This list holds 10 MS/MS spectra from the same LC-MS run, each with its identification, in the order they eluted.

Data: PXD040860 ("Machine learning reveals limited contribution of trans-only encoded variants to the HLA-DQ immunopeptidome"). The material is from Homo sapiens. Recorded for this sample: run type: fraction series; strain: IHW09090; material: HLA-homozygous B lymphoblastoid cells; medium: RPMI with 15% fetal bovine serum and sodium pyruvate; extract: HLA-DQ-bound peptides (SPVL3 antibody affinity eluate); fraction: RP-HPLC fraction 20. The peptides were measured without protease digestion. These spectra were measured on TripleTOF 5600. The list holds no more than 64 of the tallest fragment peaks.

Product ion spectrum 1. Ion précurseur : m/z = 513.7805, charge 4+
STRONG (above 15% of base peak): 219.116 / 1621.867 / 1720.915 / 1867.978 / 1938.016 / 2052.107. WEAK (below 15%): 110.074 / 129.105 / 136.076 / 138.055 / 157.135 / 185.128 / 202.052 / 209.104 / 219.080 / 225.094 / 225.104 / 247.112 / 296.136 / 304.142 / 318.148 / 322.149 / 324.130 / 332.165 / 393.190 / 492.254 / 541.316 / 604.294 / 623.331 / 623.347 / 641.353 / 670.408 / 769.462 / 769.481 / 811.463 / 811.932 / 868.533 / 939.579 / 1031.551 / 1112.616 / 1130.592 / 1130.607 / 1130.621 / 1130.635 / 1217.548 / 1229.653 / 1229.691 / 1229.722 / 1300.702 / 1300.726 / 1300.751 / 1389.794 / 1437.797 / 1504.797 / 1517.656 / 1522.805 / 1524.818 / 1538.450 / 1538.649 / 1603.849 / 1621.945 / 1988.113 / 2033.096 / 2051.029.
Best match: LAM[+15.9949]VPSHAVVARTVGGKEDV, confident
Explained peaks: 604.294 (y6), 1031.551 (y10), 1130.621 (y11), 1229.691 (y12), 1300.726 (y13), 1437.797 (y14), 1524.818 (y15), 1621.867 (y16), 1867.978 (y18), 623.331 (y18+++), 185.128 (b2), 332.165 (b3), 1112.616 (y11-H2O), 1603.849 (y16-H2O), 157.135 (a2), 2052.107 (p), 296.136 (int(SHA)), 318.148 (int(AM[+15.9949]V)), 393.190 (int(PSHA)), 110.074 (immonium H)

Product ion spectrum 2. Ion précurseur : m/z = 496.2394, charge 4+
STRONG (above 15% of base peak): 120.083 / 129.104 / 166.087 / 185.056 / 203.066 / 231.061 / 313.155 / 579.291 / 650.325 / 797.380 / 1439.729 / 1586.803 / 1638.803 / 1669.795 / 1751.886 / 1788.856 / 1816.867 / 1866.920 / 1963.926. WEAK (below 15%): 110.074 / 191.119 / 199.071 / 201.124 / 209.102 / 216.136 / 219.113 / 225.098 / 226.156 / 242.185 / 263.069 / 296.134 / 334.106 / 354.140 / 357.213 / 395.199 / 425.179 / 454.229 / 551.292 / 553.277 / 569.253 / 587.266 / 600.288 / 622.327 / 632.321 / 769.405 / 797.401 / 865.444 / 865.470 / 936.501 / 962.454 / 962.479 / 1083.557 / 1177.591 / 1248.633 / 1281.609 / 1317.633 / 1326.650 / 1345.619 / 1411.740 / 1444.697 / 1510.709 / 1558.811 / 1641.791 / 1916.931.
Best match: DDLKDM[+15.9949]ASKPKESHAFF, confident
Explained peaks: 166.087 (y1), 313.155 (y2), 962.479 (y8), 1177.591 (y10), 1248.633 (y11), 1510.709 (y13), 1638.803 (y14), 1751.886 (y15), 1866.920 (y16), 231.061 (b2), 587.266 (b5), 1669.795 (b15), 1816.867 (b16), 454.229 (b4-H2O), 569.253 (b5-H2O), 203.066 (a2), 1641.791 (a15), 1788.856 (a16), 191.119 (int(AF-CO)), 209.102 (int(HA)), 216.136 (int(SK)), 219.113 (int(AF)), 225.098 (int(SH)), 226.156 (int(KP)), 242.185 (int(LK)), 263.069 (int(DM[+15.9949])), 296.134 (int(SHA)), 334.106 (int(DM[+15.9949]A)), 354.140 (int(ESH)), 357.213 (int(DLK)), 425.179 (int(ESHA)), 579.291 (int(PKESH)), 650.325 (int(PKESHA)), 110.074 (immonium H), 120.083 (immonium F)

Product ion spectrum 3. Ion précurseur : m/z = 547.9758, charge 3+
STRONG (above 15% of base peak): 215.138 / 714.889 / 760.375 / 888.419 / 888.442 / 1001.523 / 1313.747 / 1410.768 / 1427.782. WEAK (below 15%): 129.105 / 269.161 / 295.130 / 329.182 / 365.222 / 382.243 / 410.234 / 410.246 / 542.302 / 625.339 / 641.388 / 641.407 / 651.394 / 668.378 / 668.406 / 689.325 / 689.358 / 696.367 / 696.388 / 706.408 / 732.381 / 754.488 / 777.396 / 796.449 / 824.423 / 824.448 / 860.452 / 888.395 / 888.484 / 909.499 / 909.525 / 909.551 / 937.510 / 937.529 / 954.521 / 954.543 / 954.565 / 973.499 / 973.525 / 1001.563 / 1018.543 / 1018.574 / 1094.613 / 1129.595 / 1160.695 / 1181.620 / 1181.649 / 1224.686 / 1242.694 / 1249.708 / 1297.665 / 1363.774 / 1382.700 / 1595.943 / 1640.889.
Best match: IRQM[+15.9949]SGAQIKIANPV, confident
Explained peaks: 215.138 (y2), 329.182 (y3), 641.407 (y6), 754.488 (y7), 760.375 (b7), 888.442 (b8), 1001.523 (b9), 1129.595 (b10), 1242.694 (b11), 1313.747 (b12), 1427.782 (b13), 625.339 (b6-CH4SO), 937.529 (b9-CH4SO), 1224.686 (b11-H2O), 1410.768 (b13-NH3), 732.381 (a7), 973.525 (a9), 542.302 (p-NH3+++)

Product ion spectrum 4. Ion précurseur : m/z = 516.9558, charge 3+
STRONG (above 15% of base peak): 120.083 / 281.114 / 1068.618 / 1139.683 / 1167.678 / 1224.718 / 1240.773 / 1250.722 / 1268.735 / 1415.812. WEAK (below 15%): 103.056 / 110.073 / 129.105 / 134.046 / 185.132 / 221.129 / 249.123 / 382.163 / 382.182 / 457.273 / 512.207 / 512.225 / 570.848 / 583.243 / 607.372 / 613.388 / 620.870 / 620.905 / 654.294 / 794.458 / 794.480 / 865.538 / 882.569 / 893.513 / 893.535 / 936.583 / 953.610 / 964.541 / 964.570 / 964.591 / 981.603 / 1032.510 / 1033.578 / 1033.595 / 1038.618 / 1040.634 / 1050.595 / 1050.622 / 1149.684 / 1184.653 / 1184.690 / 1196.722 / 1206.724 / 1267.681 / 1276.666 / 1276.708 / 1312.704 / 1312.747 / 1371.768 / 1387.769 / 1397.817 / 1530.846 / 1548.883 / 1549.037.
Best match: IASRVRGAVASVTFD, fairly confident
Explained peaks: 134.046 (y1), 281.114 (y2), 382.163 (y3), 185.132 (b2), 981.603 (b10), 1068.618 (b11), 1167.678 (b12), 1268.735 (b13), 1415.812 (b14), 794.458 (b8-NH3), 893.535 (b9-NH3), 964.570 (b10-NH3), 1050.622 (b11-H2O), 1149.684 (b12-H2O), 1250.722 (b13-H2O), 1397.817 (b14-H2O), 1040.634 (a11), 221.129 (int(TF-CO)), 249.123 (int(TF)), 120.083 (immonium F)

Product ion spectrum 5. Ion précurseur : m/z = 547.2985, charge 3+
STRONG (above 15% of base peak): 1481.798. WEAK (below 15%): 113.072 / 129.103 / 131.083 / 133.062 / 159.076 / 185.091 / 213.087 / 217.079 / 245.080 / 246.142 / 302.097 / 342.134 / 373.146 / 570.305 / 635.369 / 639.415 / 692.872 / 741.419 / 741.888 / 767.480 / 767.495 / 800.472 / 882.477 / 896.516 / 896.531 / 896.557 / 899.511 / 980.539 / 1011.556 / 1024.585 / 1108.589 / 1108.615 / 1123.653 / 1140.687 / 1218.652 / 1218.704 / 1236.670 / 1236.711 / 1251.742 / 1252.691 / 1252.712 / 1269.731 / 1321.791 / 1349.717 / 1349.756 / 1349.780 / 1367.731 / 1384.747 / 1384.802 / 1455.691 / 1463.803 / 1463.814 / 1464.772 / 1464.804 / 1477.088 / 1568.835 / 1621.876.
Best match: ASPDEGALVRAAKQLN, confident
Explained peaks: 133.062 (y1), 246.142 (y2), 800.472 (y7), 1140.687 (y11), 1269.731 (y12), 635.369 (y12++), 1384.747 (y13), 692.872 (y13++), 1481.798 (y14), 741.419 (y14++), 1568.835 (y15), 159.076 (b2), 1123.653 (y11-NH3), 1252.691 (y12-NH3), 1367.731 (y13-NH3), 1463.803 (y14-H2O), 1464.772 (y14-NH3), 131.083 (a2), 185.091 (int(SP)), 213.087 (int(PD)), 302.097 (int(DEG)), 1464.804 (y14-H2O iso1)

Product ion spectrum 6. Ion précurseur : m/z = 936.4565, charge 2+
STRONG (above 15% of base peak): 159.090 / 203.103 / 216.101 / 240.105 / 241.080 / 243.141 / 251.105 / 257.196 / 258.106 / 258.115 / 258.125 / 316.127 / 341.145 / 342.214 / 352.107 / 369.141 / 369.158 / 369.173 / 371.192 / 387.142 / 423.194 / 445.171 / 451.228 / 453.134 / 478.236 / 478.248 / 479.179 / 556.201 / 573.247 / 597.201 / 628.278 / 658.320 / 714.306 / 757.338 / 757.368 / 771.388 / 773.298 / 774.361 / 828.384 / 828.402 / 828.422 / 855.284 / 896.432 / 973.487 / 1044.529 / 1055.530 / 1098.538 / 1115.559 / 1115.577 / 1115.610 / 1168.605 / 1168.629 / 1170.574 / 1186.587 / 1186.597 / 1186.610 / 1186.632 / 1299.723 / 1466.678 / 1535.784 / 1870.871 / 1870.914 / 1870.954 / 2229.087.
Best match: WEEQLAAAKAQQEQEL, fairly confident
Explained peaks: 774.361 (y6), 973.487 (y8), 1044.529 (y9), 1115.577 (y10), 1186.610 (y11), 316.127 (b2), 445.171 (b3), 757.338 (b6), 828.384 (b7), 1098.538 (b10), 371.192 (y3-H2O), 478.248 (y8-H2O++), 1168.605 (y11-H2O), 556.201 (b4-NH3), 1466.678 (b13-NH3), 342.214 (int(AAAK)), 159.090 (immonium W)

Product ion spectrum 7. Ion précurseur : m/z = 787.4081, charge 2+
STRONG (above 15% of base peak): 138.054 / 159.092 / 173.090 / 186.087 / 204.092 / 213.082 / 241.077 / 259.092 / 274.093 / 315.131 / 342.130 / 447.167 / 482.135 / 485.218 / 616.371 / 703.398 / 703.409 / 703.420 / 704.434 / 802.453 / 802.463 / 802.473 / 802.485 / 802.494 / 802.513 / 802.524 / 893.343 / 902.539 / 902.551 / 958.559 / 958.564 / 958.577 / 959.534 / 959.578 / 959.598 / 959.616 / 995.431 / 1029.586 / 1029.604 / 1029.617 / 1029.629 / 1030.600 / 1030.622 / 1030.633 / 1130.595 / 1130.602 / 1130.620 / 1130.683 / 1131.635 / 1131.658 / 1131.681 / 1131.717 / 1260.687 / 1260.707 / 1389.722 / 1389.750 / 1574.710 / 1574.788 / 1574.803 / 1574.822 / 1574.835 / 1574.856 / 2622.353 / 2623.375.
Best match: GQEETAGVVSTNLIR, fairly confident
Explained peaks: 616.371 (y5), 703.409 (y6), 802.473 (y7), 958.564 (y9), 1029.604 (y10), 186.087 (b2), 315.131 (b3)

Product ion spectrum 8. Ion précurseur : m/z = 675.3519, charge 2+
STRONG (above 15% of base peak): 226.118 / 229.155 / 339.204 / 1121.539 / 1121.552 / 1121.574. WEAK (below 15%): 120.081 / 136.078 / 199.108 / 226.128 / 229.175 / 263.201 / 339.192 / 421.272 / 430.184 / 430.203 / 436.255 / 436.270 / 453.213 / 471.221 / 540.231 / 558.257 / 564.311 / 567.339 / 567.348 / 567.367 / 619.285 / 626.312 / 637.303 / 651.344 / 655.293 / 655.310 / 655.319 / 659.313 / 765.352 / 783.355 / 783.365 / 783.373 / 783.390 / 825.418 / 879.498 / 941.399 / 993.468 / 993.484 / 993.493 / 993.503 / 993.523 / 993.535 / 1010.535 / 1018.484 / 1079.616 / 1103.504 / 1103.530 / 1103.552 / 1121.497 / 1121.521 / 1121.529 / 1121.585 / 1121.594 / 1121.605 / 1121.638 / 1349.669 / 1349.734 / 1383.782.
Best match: GAPTGSSPQPLQPL, fairly confident
Explained peaks: 229.155 (y2), 567.348 (y5), 879.498 (y8), 226.118 (b3), 471.221 (b6), 558.257 (b7), 655.310 (b8), 783.365 (b9), 993.503 (b11), 1121.552 (b12), 339.204 (y3-H2O), 453.213 (b6-H2O), 540.231 (b7-H2O), 637.303 (b8-H2O), 765.352 (b9-H2O), 1103.552 (b12-H2O), 436.255 (int(PQPL))

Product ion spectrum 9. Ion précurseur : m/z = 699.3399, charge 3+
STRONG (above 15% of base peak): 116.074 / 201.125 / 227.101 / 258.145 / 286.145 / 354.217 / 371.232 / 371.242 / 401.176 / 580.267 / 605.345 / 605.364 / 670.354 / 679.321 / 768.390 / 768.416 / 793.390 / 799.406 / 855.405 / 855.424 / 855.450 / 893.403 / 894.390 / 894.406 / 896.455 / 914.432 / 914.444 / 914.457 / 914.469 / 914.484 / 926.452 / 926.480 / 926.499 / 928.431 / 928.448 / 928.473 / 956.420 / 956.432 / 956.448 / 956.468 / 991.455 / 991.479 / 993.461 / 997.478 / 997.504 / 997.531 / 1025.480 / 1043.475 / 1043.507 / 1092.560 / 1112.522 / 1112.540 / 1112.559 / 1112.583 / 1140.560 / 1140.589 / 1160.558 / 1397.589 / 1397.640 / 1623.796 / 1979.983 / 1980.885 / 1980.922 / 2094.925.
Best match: IDVHDVGGYPEGVERIDEP, fairly confident
Explained peaks: 914.457 (y8), 1043.507 (y9), 1140.560 (y10), 580.267 (b5), 793.390 (b8), 956.448 (b9), 1623.796 (b15), 926.452 (b17++), 1980.922 (b18), 227.101 (y2-H2O), 896.455 (y8-H2O), 1025.480 (y9-H2O), 201.125 (a2)

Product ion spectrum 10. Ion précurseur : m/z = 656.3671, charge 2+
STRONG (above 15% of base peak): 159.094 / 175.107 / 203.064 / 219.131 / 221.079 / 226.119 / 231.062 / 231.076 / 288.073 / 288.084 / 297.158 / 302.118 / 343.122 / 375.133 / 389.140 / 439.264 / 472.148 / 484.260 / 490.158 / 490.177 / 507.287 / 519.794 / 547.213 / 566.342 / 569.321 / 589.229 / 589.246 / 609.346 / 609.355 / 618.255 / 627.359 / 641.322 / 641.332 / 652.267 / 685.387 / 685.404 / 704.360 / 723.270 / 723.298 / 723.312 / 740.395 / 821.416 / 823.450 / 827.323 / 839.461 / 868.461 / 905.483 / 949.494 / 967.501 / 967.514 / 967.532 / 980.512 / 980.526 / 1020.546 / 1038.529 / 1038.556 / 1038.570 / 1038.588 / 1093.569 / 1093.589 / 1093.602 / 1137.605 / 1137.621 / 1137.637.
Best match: VSTGPGAAVVAGAVVG, fairly confident
Explained peaks: 175.107 (y2), 641.322 (b8), 740.395 (b9), 839.461 (b10), 967.514 (b12), 1038.556 (b13), 1137.621 (b14), 949.494 (b12-H2O), 1020.546 (b13-H2O)